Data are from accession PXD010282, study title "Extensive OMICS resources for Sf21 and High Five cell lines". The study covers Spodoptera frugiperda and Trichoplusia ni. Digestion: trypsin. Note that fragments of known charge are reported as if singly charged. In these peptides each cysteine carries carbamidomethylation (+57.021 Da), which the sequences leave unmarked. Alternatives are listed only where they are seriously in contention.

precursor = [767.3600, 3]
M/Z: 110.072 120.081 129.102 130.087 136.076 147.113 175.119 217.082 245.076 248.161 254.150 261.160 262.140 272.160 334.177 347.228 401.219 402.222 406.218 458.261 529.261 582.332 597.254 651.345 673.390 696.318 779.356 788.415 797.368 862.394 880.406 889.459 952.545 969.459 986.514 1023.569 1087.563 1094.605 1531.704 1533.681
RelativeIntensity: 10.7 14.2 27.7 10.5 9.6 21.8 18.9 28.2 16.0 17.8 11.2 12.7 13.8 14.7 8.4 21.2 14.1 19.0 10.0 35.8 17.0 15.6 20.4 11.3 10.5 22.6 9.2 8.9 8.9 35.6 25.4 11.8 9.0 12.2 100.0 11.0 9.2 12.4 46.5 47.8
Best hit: DEPPDSEAVTTATPTDSKPVDK
Certainty: 90%
Molecular formula: C96H154N24O41
Error: -5.3 ppm
Share of listed intensity explained: 46%
Backbone bonds with an ion: 9 of 21
Protein's organism: Spodoptera frugiperda
Neutral mass: 2299.058 Da
Order not shown by the fragments: D1-E2, P3-A12, S17-K18, P19-V20
Peak labels:
  129.102 y1-H2O
  130.087 y1-NH3
  147.113 y1
  217.082 a2
  245.076 b2
  254.150 int(AVT-H2O)
  262.140 y2
  272.160 int(AVT)
  458.261 y4
  529.261 int(PTDSK)
  597.254 int(PPDSEA)
  673.390 y6
  788.415 y7
  889.459 y8
  986.514 y9
  1087.563 y10